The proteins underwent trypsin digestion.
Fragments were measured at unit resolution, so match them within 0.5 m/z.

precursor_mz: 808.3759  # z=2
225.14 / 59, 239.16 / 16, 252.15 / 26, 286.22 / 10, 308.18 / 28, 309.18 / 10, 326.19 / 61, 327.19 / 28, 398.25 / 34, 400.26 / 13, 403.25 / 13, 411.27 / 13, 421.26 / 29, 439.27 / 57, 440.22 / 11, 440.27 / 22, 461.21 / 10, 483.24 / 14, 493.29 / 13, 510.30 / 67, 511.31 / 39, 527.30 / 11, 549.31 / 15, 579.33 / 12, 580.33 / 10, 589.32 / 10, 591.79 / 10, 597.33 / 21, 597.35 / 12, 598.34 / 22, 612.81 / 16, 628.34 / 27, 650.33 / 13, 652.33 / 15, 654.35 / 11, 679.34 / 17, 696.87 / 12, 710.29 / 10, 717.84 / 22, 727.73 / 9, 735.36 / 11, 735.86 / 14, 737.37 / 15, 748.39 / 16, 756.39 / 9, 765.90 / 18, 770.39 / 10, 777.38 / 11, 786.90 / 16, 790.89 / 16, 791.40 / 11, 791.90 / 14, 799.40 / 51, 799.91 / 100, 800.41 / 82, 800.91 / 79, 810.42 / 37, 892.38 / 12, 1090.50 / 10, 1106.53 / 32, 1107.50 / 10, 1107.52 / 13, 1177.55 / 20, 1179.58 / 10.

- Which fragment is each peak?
  398.25 -> y(3) +HNK | 527.30 -> y(4) +E | 628.34 -> y(5) +T | 791.40 -> y(6) +Y | 1106.53 -> y(10) | 1177.55 -> y(11) +A | 589.32 -> y(11)++ | 225.14 -> b(2) +SH | 326.19 -> b(3) +T | 439.27 -> b(4) +I | 510.30 -> b(5) +A | 597.33 -> b(6) +S | 654.35 -> b(7) +G | 308.18 -> b(3)-H2O | 421.26 -> b(4)-H2O | 579.33 -> b(6)-H2O | 411.27 -> a(4) | 799.40 -> prec-H2O++ | 440.22 -> b(4) iso1 | 1107.50 -> y(10) iso1

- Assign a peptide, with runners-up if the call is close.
    SHTIASGGNYTEHNK (confidence 0.99)

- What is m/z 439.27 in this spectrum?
  Peak at m/z 439.27, assigned b(4): the first 4 residues (SHTI), charge 1+.

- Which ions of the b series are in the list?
  b2, b3, b4, b5, b6 and b7.

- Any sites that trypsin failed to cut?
  No site was missed.